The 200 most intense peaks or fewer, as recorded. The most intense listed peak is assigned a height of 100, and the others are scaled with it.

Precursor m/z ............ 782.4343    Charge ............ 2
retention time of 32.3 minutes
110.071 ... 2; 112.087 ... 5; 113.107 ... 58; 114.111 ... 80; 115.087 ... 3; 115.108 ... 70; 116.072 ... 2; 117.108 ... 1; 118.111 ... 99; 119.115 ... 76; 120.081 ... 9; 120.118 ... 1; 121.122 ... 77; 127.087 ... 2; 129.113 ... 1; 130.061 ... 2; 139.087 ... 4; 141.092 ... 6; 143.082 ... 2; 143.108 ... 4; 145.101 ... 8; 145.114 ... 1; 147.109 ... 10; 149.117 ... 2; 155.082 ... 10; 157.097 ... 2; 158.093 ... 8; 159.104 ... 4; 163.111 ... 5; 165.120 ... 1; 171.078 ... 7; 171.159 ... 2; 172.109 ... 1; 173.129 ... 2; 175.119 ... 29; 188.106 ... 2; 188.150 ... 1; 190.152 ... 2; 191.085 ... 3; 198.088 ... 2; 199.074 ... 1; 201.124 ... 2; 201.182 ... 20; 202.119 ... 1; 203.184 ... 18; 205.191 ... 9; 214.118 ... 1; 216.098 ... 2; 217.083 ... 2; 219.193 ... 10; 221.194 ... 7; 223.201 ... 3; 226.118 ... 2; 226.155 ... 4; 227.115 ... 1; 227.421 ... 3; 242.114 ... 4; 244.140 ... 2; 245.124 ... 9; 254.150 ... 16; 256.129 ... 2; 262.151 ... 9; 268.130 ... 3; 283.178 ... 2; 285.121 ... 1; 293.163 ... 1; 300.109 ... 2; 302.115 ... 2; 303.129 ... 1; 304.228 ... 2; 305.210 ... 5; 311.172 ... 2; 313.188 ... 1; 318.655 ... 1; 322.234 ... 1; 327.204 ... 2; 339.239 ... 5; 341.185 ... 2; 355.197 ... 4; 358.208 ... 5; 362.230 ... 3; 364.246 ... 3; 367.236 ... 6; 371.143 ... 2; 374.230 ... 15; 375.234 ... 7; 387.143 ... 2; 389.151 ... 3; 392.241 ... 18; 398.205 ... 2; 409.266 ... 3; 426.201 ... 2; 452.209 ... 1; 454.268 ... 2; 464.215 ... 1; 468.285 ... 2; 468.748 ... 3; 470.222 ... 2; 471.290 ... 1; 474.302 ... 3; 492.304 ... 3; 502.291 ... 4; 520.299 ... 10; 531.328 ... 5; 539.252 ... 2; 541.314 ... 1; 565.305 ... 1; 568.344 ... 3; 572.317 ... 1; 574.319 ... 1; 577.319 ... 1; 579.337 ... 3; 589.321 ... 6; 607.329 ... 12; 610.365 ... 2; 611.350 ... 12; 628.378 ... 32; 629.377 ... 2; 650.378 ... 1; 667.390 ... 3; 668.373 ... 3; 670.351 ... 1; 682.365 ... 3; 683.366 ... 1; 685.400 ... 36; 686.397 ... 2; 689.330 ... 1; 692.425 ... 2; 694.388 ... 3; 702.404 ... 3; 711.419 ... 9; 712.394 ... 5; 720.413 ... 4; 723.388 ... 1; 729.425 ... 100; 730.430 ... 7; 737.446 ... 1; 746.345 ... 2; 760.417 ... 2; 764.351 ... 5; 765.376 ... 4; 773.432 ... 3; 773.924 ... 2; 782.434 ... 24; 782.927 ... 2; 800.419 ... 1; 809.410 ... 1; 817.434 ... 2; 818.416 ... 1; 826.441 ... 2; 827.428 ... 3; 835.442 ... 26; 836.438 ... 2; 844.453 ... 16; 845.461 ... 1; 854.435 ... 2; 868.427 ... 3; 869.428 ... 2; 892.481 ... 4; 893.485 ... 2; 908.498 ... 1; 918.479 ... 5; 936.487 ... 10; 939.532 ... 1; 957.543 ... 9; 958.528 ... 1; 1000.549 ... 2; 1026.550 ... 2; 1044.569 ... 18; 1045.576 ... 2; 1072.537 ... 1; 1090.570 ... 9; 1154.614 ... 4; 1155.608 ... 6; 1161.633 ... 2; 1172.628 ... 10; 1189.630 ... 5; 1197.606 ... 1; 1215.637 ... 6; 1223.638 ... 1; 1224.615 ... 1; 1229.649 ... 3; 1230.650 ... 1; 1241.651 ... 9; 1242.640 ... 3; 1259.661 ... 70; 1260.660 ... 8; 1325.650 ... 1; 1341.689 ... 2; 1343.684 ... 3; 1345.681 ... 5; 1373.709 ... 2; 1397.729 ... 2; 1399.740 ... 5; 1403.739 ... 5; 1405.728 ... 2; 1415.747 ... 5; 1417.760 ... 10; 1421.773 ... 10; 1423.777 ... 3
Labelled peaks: 112.087 is Imm-R-NH3, 113.107 is reporter, 114.111 is reporter, 115.108 is reporter, 117.108 is reporter, 118.111 is reporter, 119.115 is reporter, 120.118 is reporter, 121.122 is reporter, 127.087 is int(PG-CO), 129.113 is Imm-R, 155.082 is int(PG), 157.097 is int(GV), 158.093 is y1-NH3, 173.129 is int(SI-CO), 175.119 is y1, 198.088 is int(QS-H2O), 201.124 is int(SI), 216.098 is int(QS), 217.083 is int(DT), 244.140 is y2-H2O, 245.124 is y2-NH3, 254.150 is int(PGV), 256.129 is int(TPG), 262.151 is y2, 355.197 is int(TPGV), 358.208 is y3-NH3, 364.246 is a1, 367.236 is int(PGVI), 392.241 is b1, 454.268 is int(PGVIS), 474.302 is y4, 492.304 is a2, 502.291 is b2-H2O, 520.299 is b2, 531.328 is y5, 579.337 is a3, 589.321 is b3-H2O, 607.329 is b3, 610.365 is y6-H2O, 611.350 is y6-NH3, 628.378 is y6, 629.377 is y6 isotope, 692.425 is a4, 702.404 is b4-H2O, 711.419 is y7-H2O, 712.394 is y7-NH3, 720.413 is b4, 729.425 is y7, 730.430 is y7 isotope, 773.432 is prec-H2O++, 773.924 is prec-NH3++, 782.434 is prec++, 817.434 is b5-H2O, 818.416 is b5-NH3, 826.441 is y8-H2O, 827.428 is y8-NH3, 835.442 is b5, 836.438 is b5 isotope, 844.453 is y8, 845.461 is y8 isotope, 908.498 is a6, 918.479 is b6-H2O, 936.487 is b6, 939.532 is y9-H2O, 957.543 is y9, 1026.550 is y10-H2O, 1044.569 is y10, 1045.576 is y10 isotope, 1072.537 is b8-H2O, 1090.570 is b8, 1154.614 is y11-H2O, 1155.608 is y11-NH3, 1172.628 is y11, 1189.630 is b9
Proposed sequence: (+304.21)-SQSIDTPGVISR (very high)
Chemical formula: C59[13C]7H114N19[15N]O23
Calculated mass: 1562.8571 Da
Intensity explained: 66%

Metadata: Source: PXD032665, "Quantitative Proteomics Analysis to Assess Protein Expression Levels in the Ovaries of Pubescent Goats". Organism(s): Capra hircus. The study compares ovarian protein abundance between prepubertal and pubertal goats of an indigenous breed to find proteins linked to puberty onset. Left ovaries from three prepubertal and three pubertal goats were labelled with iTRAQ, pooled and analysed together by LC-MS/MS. Experimental condition: strain: Anhui white goat; material: ovary; itraq mix: prepubertal and pubertal ovaries. Proteins were proteolysed with trypsin. Instrument = Q Exactive HF.